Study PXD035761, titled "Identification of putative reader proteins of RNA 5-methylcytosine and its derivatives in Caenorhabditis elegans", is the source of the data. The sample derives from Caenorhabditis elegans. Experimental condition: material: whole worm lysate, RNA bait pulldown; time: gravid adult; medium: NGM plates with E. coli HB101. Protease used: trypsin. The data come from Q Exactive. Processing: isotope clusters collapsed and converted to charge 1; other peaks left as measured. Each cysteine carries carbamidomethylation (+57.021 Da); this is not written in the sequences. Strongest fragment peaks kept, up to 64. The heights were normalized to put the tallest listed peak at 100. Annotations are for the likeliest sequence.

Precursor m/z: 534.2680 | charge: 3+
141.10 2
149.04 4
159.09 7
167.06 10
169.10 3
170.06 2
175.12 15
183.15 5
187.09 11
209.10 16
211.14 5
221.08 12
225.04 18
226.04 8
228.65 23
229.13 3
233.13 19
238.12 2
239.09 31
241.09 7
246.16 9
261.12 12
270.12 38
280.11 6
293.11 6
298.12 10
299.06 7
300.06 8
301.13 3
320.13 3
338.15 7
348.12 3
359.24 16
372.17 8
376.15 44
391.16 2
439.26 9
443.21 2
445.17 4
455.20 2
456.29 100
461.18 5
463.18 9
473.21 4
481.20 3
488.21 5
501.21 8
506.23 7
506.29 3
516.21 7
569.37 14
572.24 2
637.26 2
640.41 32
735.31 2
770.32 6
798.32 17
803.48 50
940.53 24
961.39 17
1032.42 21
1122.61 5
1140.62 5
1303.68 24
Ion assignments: y1 at 175.12, y2 at 246.16, y3 at 359.24, y4 at 456.29, y4(2+) at 228.65, y5 at 569.37, y6 at 640.41, y7 at 803.48, y8 at 940.53, y9(2+) at 506.29, y10 at 1140.62, y11 at 1303.68, b2 at 298.12, b3 at 461.18, b6 at 798.32, b7 at 961.39, b8 at 1032.42, y2-NH3 at 229.13, y4-NH3 at 439.26, y10-H2O at 1122.61, b2-H2O at 280.11, a2 at 270.12, a6 at 770.32, internal LP-CO at 183.15, internal AH at 209.10, internal LP at 211.14, internal YE at 293.11, internal HY at 301.13, internal EAH-H2O at 320.13, internal EAH at 338.15, internal AHY at 372.17, internal AHYA at 443.21, internal YEAH at 501.21, Imm-W at 159.09
Rank 1: (pyro)-QWYEAHYALPLAR, probability 99%
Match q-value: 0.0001
Protein: Small ribosomal subunit protein eS8 (rps-8, P48156)
Residues: 111-123
Observed mass: 1599.782 Da